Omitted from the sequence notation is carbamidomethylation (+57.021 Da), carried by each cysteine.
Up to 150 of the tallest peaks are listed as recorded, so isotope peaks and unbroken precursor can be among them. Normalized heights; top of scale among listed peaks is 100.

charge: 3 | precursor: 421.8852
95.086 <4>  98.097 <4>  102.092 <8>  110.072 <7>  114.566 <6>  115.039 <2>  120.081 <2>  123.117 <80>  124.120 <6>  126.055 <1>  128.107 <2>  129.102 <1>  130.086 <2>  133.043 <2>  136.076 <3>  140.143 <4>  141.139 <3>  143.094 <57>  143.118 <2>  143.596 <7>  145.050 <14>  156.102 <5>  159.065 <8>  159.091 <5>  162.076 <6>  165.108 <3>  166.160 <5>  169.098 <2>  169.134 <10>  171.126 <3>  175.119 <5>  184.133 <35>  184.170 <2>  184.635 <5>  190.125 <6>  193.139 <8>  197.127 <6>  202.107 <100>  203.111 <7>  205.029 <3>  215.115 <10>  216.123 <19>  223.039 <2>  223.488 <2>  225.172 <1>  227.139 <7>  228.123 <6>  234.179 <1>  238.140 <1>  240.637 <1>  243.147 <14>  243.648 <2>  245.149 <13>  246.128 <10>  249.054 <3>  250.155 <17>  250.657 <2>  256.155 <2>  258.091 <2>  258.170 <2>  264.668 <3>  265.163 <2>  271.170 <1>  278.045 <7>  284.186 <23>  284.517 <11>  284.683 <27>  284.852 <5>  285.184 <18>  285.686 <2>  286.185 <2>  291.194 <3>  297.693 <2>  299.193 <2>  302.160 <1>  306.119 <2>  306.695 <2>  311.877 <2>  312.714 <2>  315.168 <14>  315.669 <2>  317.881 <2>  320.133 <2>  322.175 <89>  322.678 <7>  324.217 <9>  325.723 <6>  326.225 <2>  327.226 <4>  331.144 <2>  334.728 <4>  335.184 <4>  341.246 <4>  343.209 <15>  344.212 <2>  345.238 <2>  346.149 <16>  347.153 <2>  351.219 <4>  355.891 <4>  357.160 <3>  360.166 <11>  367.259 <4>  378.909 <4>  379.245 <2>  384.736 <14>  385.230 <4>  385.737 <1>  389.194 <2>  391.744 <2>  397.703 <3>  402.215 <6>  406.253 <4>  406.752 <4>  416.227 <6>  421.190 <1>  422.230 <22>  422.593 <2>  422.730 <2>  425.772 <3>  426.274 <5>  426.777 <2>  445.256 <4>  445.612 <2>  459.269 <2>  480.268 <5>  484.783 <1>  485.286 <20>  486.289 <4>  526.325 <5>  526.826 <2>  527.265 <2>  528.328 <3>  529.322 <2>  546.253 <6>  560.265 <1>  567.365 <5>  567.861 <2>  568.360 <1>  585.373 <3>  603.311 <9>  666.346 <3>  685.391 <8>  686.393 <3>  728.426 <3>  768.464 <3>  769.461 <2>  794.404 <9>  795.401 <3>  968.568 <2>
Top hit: [+26.0157]-VACIGAWHPAR
Probability: 35%
Other contenders: something unlisted (confidence 65%)
Precursor neutral mass: 1262.634 Da
Annotation: a1 = 98.097 | H immonium = 110.072 | C(cam) immonium = 133.043 | W immonium = 159.091 | a2 = 169.134 | y1 = 175.119 | b2 = 197.127 | y4^2 = 240.637 | y3 = 343.209 | y3 isotope = 344.212 | b3 = 357.160 | y7-NH3^2 = 389.194 | y7^2 = 397.703 | y4 = 480.268 | b5 = 527.265 | y5 = 666.346 | y7 = 794.404 | y7 isotope = 795.401

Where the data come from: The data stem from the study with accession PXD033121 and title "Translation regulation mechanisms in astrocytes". The sample originates from Mus musculus. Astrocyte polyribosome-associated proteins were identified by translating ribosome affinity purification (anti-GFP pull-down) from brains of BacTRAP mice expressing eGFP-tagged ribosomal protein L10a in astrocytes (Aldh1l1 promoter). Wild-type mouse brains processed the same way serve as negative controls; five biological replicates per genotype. Peptides were produced with trypsin as the protease. Fragment spectra were generated by HCD and measured on Q Exactive HF.